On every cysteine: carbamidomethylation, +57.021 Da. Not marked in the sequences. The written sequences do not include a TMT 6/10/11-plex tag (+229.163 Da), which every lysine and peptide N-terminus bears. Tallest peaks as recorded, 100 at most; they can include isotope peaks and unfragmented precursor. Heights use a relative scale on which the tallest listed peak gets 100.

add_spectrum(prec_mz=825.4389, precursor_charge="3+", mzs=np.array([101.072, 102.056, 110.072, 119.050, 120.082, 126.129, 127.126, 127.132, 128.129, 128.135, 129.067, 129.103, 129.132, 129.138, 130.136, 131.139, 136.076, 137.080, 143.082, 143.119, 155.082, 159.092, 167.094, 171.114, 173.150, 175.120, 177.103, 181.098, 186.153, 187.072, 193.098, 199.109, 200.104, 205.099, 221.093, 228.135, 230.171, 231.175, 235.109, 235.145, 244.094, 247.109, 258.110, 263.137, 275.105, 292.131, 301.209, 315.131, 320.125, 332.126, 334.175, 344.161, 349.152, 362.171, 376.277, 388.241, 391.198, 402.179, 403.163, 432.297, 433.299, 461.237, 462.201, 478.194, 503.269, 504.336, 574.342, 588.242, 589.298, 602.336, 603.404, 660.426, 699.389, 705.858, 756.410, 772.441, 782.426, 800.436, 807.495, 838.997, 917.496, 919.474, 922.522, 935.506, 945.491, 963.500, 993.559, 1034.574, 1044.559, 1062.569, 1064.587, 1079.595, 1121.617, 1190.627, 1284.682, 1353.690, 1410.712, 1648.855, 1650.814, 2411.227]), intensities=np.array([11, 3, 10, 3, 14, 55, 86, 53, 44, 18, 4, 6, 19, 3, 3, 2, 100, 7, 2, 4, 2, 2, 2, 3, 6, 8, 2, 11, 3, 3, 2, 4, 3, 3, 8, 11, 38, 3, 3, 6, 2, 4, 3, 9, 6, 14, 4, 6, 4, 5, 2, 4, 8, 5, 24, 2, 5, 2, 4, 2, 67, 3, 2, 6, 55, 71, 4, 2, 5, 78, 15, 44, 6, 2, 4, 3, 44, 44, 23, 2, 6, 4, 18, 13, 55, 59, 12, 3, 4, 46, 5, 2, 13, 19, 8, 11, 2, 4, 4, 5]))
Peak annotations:
* 376.277 = y1 +K
* 433.299 = y2 +G
* 504.336 = y3 +A
* 603.404 = y4 +V
* 660.426 = y5 +G
* 807.495 = y6 +F
* 922.522 = y7 +D
* 993.559 = y8 +A
* 1064.587 = y9 +A
* 1121.617 = y10 +G
* 1284.682 = y11 +Y
* 756.410 = y13²⁺ +VQ
* 301.209 = b1 +A
* 388.241 = b2 +S
* 503.269 = b3 +D
* 602.336 = b4 +V
* 699.389 = b5 +P
* 800.436 = b6 +T
* 963.500 = b7 +Y
* 1062.569 = b8 +V
* 1190.627 = b9 +Q
* 1353.690 = b10 +Y
* 1410.712 = b11 +G
* 782.426 = b6-H2O
* 945.491 = b7-H2O
* 1044.559 = b8-H2O
* 574.342 = a4
* 772.441 = a6
* 935.506 = a7
* 1034.574 = a8
* 129.067 = internal-GA
* 143.082 = internal-AA
* 143.119 = internal-VA-CO
* 171.114 = internal-VA
* 177.103 = internal-FG-CO
* 181.098 = internal-PT-H2O
* 187.072 = internal-AD
* 193.098 = internal-YG-CO
* 199.109 = internal-PT
* 200.104 = internal-GAA
* 205.099 = internal-FG
* 221.093 = internal-YG
* 228.135 = internal-VQ
* 258.110 = internal-AAD
* 292.131 = internal-QY
* 315.131 = internal-GAAD
* 320.125 = internal-DFG
* 344.161 = internal-PTY-H2O
* 349.152 = internal-QYG
* 362.171 = internal-PTY
* 391.198 = internal-YVQ
* 461.237 = internal-VPTY
* 589.298 = internal-PTYVQ
* 101.072 = imm(Q)
* 120.082 = imm(F)
* 136.076 = imm(Y)
* 230.171 = tag ion
* 126.129 = tag reporter
* 127.126 = tag reporter
* 127.132 = tag reporter
* 128.129 = tag reporter
* 128.135 = tag reporter
* 129.132 = tag reporter
* 129.138 = tag reporter
* 130.136 = tag reporter
* 131.139 = tag reporter
* 137.080 = imm(Y) M+1
* 231.175 = tag ion M+1
Suggested sequence: ASDVPTYVQYGAADFGVAGK
ID confidence: 99%
Other contenders: none
Theoretical neutral mass: 2473.2895 Da
Precursor mass error: +2.2 ppm
Matched intensity: 91%
Bonds covered: 19 of 19
Protein match: ATP phosphoribosyltransferase (hisG, Q0K686)
Taxon: Cupriavidus necator
Neutral mass: 2473.295 Da

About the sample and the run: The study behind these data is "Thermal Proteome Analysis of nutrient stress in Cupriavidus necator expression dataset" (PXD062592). This sample is of Cupriavidus necator H16 origin. Conditions of this sample: strain: H16; material: cells. The sample was digested using trypsin. Instrument = Q Exactive. Processing: isotope clusters collapsed and converted to charge 1; other peaks left as measured.